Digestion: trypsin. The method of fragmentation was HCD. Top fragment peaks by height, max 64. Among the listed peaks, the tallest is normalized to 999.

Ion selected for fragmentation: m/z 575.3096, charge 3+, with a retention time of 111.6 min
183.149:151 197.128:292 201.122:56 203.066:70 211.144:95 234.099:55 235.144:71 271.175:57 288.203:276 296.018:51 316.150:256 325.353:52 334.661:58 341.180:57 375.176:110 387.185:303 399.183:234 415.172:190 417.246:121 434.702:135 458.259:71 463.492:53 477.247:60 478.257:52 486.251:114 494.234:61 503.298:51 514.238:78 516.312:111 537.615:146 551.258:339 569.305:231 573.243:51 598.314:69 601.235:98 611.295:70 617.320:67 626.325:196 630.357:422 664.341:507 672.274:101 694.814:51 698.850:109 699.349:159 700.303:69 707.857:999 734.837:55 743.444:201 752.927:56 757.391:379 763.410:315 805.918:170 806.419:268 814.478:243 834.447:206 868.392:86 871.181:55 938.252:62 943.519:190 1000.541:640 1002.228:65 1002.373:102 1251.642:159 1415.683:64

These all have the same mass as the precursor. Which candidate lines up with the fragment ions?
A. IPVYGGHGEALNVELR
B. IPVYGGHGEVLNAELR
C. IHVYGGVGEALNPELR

IPVYGGHGEALNVELR, candidate A.

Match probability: 99%
Assignments: y13++ 707.857; y9 1000.541; y5 630.357; y14++ 757.391; internal PV 197.128; y2 288.203; y15++ isotope 806.419; y7 814.478; y10++ 569.305; y6 743.444; y12++ 626.325; internal YGGH 415.172; y8 943.519; y15++ 805.918; y13-NH3++ 699.349; y12 1251.642; a2 183.149; y15+++ 537.615; y3 417.246; y4 516.312; y13-H2O++ 698.850; b2 211.144; internal PVYGGH 611.295; y12-H2O++ 617.320; y2-NH3 271.175